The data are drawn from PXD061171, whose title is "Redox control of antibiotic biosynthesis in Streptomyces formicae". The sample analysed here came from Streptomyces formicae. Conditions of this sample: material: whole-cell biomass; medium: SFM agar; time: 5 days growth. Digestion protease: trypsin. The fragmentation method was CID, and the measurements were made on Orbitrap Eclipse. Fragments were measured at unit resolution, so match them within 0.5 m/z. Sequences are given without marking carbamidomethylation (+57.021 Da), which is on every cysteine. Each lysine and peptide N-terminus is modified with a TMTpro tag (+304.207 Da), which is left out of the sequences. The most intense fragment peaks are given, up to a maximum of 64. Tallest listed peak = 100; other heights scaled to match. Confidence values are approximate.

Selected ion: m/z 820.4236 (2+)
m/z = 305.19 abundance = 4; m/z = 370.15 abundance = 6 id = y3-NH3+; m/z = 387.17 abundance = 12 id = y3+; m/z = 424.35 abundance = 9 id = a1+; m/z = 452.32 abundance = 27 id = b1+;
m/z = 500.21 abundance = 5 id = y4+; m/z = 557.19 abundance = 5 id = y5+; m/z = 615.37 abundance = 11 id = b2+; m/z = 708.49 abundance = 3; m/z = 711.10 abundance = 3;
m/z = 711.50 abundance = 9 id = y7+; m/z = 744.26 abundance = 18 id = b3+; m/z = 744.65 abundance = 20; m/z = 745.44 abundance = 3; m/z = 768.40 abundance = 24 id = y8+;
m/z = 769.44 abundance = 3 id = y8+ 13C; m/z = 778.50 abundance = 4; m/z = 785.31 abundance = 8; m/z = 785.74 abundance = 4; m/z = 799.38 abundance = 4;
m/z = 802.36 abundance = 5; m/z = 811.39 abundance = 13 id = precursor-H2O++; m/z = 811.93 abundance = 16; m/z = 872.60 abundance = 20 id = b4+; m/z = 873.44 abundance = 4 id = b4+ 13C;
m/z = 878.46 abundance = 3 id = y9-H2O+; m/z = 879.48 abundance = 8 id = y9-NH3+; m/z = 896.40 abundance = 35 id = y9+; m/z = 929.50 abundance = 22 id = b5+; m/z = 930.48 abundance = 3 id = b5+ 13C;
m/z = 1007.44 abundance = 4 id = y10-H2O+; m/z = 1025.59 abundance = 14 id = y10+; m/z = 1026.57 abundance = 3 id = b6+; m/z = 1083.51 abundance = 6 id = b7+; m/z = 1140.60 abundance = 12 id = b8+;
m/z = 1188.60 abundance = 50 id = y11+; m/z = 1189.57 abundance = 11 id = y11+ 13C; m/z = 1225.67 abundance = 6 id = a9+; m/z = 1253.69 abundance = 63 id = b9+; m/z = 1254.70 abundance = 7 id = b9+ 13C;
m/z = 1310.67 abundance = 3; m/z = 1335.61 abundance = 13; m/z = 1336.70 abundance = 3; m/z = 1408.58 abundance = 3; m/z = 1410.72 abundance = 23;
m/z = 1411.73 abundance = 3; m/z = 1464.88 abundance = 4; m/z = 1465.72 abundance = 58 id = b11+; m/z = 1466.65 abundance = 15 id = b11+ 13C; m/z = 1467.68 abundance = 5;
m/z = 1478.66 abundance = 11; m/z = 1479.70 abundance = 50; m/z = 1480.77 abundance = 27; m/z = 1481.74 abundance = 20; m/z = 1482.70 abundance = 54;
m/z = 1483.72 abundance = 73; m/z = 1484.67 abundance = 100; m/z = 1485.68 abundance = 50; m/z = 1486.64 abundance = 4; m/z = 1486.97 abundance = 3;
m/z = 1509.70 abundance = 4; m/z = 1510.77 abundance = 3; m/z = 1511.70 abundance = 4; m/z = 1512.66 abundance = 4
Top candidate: FYEQGPGGLPDR (confidence 99%)
Modified residues: only the fixed ones | Chemical formula: C68[13C]7H111N17[15N]2O22 | Precursor error: -0.0 ppm | Explained intensity: 47% | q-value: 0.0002 | Source protein: glycogen phosphorylase (KY5_5584, A0A291QG66) | Organism: Streptomyces formicae | Neutral mass: 1638.833 Da